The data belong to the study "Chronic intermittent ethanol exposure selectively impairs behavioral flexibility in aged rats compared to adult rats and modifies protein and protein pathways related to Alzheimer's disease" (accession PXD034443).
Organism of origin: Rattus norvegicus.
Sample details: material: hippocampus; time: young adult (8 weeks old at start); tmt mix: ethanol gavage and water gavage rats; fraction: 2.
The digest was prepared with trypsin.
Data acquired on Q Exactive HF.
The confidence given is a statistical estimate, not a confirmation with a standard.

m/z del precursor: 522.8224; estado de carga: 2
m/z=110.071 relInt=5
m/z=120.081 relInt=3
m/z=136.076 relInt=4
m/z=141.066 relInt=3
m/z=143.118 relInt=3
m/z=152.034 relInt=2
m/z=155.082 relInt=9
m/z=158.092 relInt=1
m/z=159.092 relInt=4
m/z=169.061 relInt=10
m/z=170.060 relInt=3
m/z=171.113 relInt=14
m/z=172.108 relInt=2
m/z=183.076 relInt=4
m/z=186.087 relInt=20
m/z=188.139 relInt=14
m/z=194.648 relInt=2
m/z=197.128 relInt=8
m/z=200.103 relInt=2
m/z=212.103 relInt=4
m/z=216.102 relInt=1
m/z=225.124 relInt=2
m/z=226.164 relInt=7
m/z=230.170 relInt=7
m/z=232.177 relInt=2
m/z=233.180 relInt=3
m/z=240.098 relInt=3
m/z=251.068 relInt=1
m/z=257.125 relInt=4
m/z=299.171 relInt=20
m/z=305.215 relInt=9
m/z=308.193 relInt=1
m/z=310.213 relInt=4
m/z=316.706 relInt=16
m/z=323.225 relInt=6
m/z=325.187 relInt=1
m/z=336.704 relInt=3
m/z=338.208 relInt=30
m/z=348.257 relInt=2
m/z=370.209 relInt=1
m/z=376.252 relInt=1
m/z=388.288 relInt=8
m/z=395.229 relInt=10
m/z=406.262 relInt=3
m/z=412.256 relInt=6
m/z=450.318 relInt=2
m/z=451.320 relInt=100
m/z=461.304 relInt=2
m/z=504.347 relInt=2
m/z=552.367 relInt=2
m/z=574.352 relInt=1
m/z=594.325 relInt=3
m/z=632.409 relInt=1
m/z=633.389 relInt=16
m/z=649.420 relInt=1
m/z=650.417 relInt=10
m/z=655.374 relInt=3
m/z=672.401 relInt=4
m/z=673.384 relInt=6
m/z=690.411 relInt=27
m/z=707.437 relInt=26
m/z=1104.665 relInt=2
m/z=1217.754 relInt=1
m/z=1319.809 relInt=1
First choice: GLQPPTK(tmtpro) (prob. 95%)
Chemical formula: C41[13C]7H82N10[15N]2O13
Theoretical neutral mass: 1043.6300 Da
Precursor mass error: +0.3 ppm
Explained intensity: 32%
From protein: Proline rich 36 (Prr36, D3ZUH5)
Location: 141-147
Taxon: Rattus norvegicus
Measured neutral mass: 1043.630 Da
Stretches of unproven order: G1-L2
Fragment annotation: 143.118 (a2); 171.113 (b2); 299.171 (b3); 305.215 (whole tag); 451.320 (y1); 552.367 (y2); 594.325 (b6); 649.420 (y3)